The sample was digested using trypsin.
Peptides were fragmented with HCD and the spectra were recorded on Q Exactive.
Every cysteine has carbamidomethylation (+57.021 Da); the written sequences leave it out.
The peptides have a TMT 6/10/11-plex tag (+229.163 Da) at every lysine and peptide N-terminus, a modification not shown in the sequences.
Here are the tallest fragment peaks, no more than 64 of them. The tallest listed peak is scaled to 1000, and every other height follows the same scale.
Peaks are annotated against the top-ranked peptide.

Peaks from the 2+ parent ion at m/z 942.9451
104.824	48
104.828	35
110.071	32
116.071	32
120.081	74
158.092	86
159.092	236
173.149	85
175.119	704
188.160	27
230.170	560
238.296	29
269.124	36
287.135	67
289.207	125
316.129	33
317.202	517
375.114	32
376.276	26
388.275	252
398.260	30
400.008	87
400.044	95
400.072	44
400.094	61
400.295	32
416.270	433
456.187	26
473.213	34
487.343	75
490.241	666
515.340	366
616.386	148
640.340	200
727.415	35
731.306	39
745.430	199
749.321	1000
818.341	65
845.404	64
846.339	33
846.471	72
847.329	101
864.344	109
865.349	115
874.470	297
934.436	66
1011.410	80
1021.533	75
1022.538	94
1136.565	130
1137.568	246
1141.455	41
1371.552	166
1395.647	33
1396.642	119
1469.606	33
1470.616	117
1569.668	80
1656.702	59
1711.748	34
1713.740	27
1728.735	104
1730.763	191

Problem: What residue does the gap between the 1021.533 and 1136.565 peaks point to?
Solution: The gap amounts to 115.032; the matching residue is asparagine (N) with deamidation at residue mass 115.027.

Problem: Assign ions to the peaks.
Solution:
mz,ion
175.12,y1 +R
490.24,y3 +WE
749.32,y6 +GSD
864.34,y7 +N(deam)
1011.41,y8 +F
1469.61,y12
317.20,b1 +S
416.27,b2 +V
515.34,b3 +V
616.39,b4 +T
745.43,b5 +E
874.47,b6 +E
1021.53,b7 +F
1136.57,b8 +N(deam)
1395.65,b11 +GSD
158.09,y1-NH3
287.14,y2-NH3
473.21,y3-NH3
731.31,y6-H2O
846.34,y7-H2O
847.33,y7-NH3
398.26,b2-H2O
727.42,b5-H2O
289.21,a1
388.28,a2
487.34,a3
846.47,a6
934.44,precursor-NH3++
316.13,int WE
375.11,int N(deam)GSD
120.08,imm(F)
159.09,imm(W)
230.17,cleaved tag
865.35,y7 iso1
1022.54,b7 iso1

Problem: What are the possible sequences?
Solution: SVVTEEFN(deam)GSDWER
Match probability: 99%

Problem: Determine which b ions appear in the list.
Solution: b1, b2, b3, b4, b5, b6, b7, b8 and b11.

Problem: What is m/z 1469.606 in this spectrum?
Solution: The ion at m/z 1469.606 is y12, corresponding to the last 12 residues (VTEEFNGSDWER), charge 1+.